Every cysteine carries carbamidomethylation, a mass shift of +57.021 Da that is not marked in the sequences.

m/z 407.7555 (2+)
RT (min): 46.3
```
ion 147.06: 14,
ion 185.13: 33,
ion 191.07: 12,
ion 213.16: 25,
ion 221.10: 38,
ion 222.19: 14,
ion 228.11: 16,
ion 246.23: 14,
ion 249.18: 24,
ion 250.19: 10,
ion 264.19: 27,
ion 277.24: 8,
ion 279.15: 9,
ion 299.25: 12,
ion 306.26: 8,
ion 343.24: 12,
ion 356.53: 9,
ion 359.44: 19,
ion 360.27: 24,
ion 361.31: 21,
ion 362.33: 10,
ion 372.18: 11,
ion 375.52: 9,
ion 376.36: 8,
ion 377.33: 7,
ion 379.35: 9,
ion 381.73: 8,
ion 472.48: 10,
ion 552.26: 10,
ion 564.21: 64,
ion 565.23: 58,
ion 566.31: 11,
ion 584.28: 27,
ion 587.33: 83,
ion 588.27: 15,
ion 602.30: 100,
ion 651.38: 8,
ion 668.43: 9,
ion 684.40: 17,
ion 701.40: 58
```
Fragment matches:
y(1) +K 147.06
y(2) +V 246.23
y(4) +LL 472.48
y(5) +D 587.33
y(6) +N 701.40
b(2) +LN 228.11
b(3) +D 343.24
b(6) +LLV 668.43
y(6)-NH3 684.40
b(5)-NH3 552.26
b(6)-NH3 651.38
y(5) 13C 588.27
Candidate: LNDLLVK (prob. 90%)
Precursor error: +0.5 ppm
Intensity explained: 30%
Bond coverage: 5 of 6
Observed mass: 813.496 Da

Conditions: The sample was taken from Arabidopsis thaliana. Experimental condition: strain: Col-0; material: whole seedlings; genotype: overexpression of GFP-ΔMRF7 (lacking DUF593); treatment: GFP-Trap pull-down; time: 2 weeks; medium: half-strength MS agar; extract: GFP-Trap co-immunoprecipitate, in-gel trypsin digest. Protease used: trypsin. Setup: LTQ Orbitrap Velos, CID. The fragment scans are low resolution (about ±0.5 m/z).